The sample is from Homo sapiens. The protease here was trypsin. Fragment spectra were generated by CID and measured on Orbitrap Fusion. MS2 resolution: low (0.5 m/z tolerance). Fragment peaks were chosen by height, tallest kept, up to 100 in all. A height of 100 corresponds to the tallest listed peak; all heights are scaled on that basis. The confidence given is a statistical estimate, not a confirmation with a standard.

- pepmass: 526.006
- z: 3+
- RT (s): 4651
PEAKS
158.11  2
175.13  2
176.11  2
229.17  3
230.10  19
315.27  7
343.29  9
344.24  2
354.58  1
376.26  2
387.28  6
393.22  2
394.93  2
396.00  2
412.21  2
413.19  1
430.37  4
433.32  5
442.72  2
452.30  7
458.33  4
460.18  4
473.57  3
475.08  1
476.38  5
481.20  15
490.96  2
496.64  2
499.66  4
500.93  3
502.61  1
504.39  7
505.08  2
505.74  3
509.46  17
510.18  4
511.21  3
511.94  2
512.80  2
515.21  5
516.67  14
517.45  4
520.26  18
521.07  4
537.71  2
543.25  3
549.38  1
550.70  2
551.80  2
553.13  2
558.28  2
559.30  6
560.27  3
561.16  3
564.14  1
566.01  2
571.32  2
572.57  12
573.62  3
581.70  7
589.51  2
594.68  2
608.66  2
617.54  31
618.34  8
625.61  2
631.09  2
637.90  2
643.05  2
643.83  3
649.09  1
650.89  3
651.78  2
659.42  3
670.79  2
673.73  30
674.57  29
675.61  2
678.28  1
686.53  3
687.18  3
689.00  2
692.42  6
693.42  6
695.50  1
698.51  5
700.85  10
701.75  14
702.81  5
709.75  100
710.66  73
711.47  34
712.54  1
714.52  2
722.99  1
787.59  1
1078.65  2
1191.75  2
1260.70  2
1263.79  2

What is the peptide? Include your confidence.
#1 [+229.1629]-ITDNIK[+229.1629]GK[+229.1629] (firm)

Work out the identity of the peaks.
315.27 a1, 343.29 b1, 376.26 y1, 433.32 y2, 452.30 y4^2+, 509.46 y5^2+, 520.26 parent-H2O^3+, 559.30 b3, 572.57 b6^2+, 617.54 y7^2+

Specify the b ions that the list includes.
b1, b3 and b6.

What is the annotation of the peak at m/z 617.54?
The ion y7^2+ accounts for m/z 617.54: the last 7 residues (TDNIKGK), charge 2+.